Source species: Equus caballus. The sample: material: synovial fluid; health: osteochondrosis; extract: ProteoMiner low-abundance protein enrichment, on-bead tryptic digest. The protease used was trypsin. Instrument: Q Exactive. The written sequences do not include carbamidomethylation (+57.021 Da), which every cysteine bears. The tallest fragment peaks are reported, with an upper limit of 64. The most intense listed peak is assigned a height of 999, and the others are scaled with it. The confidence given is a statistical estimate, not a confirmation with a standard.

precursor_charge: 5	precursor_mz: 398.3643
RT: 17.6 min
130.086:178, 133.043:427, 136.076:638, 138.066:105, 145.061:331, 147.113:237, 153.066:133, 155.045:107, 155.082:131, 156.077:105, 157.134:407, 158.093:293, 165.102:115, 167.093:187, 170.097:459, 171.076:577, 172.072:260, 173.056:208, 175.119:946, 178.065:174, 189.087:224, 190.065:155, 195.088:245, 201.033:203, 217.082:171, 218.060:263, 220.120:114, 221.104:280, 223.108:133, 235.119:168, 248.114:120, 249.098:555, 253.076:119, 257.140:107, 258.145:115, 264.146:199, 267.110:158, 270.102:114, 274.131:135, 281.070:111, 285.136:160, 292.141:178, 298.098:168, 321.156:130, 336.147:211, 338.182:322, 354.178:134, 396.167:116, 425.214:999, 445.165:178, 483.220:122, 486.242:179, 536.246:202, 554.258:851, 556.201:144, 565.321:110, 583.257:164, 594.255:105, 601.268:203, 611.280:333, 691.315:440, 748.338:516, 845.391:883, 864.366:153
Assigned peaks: 175.12 y1 +R; 338.18 y2 +Y; 425.21 y3 +S; 554.26 y4 +E; 691.32 y5 +H; 748.34 y6 +G; 845.39 y7 +P; 217.08 b2 +TD; 158.09 y1-NH3; 321.16 y2-NH3; 536.25 y4-H2O; 483.22 y8-NH3²⁺; 189.09 a2; 145.06 int DG-CO; 155.08 int PG; 167.09 int GH-CO; 173.06 int DG; 190.07 int GC-CO; 195.09 int GH; 218.06 int GC; 235.12 int HP; 249.10 int HE-H2O; 257.14 int HF-CO; 267.11 int HE; 270.10 int CH-CO; 285.14 int HF; 292.14 int HPG; 298.10 int CH; 445.17 int HFC; 133.04 immonium C(cam); 136.08 immonium Y
Top candidate: TDGCQHFCHPGHESYR
Certainty: firm
Mods: only the fixed ones | Formula: C82H114N28O27S2 | Monoisotopic mass: 1986.7850 Da | Precursor mass error: +0.1 ppm | Intensity explained: 63% | Bonds covered: 8 of 15 | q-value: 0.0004 | Organism: Equus caballus | Neutral mass: 1986.785 Da | Order not fixed by the main ion series: T1-D2, G3-H9